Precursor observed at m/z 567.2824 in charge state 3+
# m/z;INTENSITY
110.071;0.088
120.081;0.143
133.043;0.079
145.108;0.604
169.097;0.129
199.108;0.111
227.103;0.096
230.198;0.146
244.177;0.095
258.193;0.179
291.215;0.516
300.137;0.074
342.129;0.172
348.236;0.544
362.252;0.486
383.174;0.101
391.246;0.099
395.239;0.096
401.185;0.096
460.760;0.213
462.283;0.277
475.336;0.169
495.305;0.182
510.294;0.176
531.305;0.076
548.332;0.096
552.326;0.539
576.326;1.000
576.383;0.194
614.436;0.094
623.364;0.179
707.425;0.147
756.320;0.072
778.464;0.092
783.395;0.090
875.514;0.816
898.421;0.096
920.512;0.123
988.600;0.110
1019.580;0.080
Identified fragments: 291.215 -> y1; 348.236 -> y2; 495.305 -> y3; 552.326 -> y4; 623.364 -> y5; 783.395 -> y6; 898.421 -> y7; 244.177 -> b1; 391.246 -> b2; 462.283 -> b3; 576.326 -> b4; 548.332 -> a4; 199.108 -> internal PE-CO; 227.103 -> internal PE; 342.129 -> internal PED; 120.081 -> imm(F); 133.043 -> imm(C(cam)); 145.108 -> whole tag
Candidate: [iTRAQ4plex]-VFANPEDC[Carbamidomethyl]AGFGK[iTRAQ4plex] (0.99)
Monoisotopic mass: 1698.8279 Da
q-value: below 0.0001
From protein: Microsomal glutathione S-transferase 1 (Mgst1, Q91VS7)
Position in protein: 43-55
Precursor neutral mass: 1698.825 Da
Order not fixed by the main ion series: P5-E6

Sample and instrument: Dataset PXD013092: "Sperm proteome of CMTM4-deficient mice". Sample species: Mus musculus. The sample: material: sperm; itraq mix: Cmtm4 knockout and wild type. The proteins had been digested by trypsin. Data acquired on Q Exactive.